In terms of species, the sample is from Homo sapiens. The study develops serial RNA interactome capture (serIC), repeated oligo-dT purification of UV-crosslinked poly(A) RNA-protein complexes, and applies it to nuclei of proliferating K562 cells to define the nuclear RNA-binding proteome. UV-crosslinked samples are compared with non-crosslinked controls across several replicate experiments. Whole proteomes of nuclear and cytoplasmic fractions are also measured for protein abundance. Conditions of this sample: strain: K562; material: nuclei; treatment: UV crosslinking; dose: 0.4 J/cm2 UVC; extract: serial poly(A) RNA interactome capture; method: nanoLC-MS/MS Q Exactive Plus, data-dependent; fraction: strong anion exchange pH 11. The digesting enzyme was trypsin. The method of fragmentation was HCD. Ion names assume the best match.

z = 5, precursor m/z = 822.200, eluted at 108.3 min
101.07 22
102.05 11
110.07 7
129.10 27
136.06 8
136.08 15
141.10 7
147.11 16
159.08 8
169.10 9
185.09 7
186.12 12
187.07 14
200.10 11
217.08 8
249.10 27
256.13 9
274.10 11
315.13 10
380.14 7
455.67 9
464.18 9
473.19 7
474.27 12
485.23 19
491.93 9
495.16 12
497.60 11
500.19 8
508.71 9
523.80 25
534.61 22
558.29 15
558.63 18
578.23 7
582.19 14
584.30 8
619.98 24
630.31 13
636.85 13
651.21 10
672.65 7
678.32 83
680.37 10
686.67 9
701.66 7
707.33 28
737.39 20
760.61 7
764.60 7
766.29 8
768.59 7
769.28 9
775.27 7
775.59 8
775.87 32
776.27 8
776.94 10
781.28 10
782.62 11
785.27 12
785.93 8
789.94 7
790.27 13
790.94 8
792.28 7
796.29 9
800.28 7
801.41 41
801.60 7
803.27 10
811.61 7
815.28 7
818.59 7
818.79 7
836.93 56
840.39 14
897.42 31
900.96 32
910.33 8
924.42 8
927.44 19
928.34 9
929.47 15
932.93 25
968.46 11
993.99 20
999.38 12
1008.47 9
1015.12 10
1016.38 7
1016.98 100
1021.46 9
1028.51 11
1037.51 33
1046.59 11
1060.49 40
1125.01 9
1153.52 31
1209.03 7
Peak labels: y1+ 147.11; y5+ 630.31; y8+ 927.44; y14++ 775.87; y15++ 840.39; y16++ 897.42; y17++ 932.93; y18++ 968.46; y19++ 1016.98; y19+++ 678.32; y20++ 1060.49; y20+++ 707.33; y21++ 1125.01; y22++ 1153.52; b9++ 474.27; b10+ 1046.59; b10++ 523.80; b12++ 636.85; b13++ 680.37; b14++ 737.39; b14+++ 491.93; b15++ 801.41; b15+++ 534.61; b16++ 836.93; b16+++ 558.29; b17++ 900.96; b18++ 929.47; b18+++ 619.98; b19++ 993.99; b20++ 1037.51; y1-H2O+ 129.10; y17-NH3++ 924.42; y19-NH3++ 1008.47; y23-NH3++ 1209.03; b20-H2O++ 1028.51; precursor-NH3^5 818.59; int AP-CO 141.10; int GT 159.08; int AP 169.10; int SP 185.09; int GE 187.07; int QA 200.10; int ES 217.08; int SPA 256.13; int GES 274.10; int QGE 315.13; imm Q 101.07; imm E 102.05; imm H 110.07; b16+++ M+1 558.63; precursor-NH3^5 M+1 818.79
Best candidate: KVVAPVESHVPESNQAQGESPAANEGTTVQHPEAPQEEK as its M+1 isotope, strong
Theoretical neutral mass: 4104.9625 Da
Precursor neutral mass: 4105.964 Da (M+1 peak)
Stretches of unproven order: K1-H9, P11-E12, G26-H31, P32-A34, P35-E38